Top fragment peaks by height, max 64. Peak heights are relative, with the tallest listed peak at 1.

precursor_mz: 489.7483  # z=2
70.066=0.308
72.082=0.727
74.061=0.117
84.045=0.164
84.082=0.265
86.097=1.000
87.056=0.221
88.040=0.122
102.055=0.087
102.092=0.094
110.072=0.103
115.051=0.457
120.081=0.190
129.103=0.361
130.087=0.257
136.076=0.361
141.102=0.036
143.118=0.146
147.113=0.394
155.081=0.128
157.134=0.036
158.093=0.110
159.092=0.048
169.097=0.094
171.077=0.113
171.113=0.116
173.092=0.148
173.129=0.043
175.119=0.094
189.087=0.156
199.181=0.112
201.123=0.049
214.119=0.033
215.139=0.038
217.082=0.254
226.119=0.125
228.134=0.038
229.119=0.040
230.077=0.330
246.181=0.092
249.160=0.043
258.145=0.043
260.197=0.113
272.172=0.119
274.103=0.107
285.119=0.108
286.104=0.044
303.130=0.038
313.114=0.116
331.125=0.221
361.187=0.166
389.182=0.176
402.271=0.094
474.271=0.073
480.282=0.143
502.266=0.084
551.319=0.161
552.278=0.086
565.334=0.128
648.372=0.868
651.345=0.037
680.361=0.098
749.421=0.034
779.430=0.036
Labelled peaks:
  147.113 y1 +K
  260.197 y2 +L
  480.282 y4 +GY
  551.319 y5 +A
  648.372 y6 +P
  749.421 y7 +T
  115.051 b2 +GG
  230.077 b3 +D
  331.125 b4 +T
  129.103 y1-H2O
  130.087 y1-NH3
  313.114 b4-H2O
  87.056 a2
  303.130 a4
  141.102 int PA-CO
  169.097 int PA
  189.087 int DT-CO
  217.082 int DT
  226.119 int PAG
  274.103 int GDT
  389.182 int PAGY
  502.266 int PAGYL
  70.066 imm(P)
  74.061 imm(T)
  84.082 imm(K-NH3)
  86.097 imm(L/I)
  88.040 imm(D)
  136.076 imm(Y)
Best hit: GGDTPAGYLK
Estimated probability: 99%
Next best: nothing close
Precursor error: +0.2 ppm
Matched intensity: 64%
Backbone bonds with an ion: 7 of 9
Precursor neutral mass: 977.482 Da

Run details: The proteins had been digested by trypsin. Mass spectrometer: Q Exactive.